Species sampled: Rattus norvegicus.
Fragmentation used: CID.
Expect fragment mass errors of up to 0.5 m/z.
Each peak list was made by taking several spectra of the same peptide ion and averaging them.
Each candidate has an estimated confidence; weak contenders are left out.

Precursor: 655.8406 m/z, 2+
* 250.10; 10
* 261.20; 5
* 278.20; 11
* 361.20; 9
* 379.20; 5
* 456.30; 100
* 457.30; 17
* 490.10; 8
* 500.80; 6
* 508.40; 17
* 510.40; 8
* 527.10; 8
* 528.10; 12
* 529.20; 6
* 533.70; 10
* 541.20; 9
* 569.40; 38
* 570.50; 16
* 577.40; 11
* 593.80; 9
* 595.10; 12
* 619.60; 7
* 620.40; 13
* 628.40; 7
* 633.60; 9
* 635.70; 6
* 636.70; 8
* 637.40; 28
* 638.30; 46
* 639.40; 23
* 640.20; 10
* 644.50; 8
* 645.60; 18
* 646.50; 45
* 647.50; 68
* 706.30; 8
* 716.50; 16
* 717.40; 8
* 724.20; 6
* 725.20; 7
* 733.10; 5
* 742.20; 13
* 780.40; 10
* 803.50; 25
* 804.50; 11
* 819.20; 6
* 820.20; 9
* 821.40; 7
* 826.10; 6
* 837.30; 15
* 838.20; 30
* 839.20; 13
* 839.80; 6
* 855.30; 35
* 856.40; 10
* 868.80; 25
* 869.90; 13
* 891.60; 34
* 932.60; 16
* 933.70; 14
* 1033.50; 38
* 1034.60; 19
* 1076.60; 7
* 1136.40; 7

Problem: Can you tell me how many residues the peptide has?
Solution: 11 residues.

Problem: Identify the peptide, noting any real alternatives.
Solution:
#1 NYTESFLPALR: firm, 99%

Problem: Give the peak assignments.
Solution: 456.30 y4 | 569.40 y5 +L | 716.50 y6 +F | 803.50 y7 +S | 932.60 y8 +E | 1033.50 y9 +T | 278.20 b2 +NY | 379.20 b3 +T | 595.10 b5 +ES | 742.20 b6 +F | 855.30 b7 +L | 1136.40 b10 +PAL | 261.20 b2-NH3 | 361.20 b3-H2O | 490.10 b4-H2O | 724.20 b6-H2O | 725.20 b6-NH3 | 837.30 b7-H2O | 250.10 a2 | 508.40 b4 or y9-H2O++ | 646.50 precursor-H2O++ | 457.30 y4 isotope | 570.50 y5 isotope | 717.40 y6 isotope | 804.50 y7 isotope | 856.40 b7 isotope | 1034.60 y9 isotope

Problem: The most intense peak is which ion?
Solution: The ion y4 accounts for m/z 456.30: the last 4 residues (PALR), charge 1+.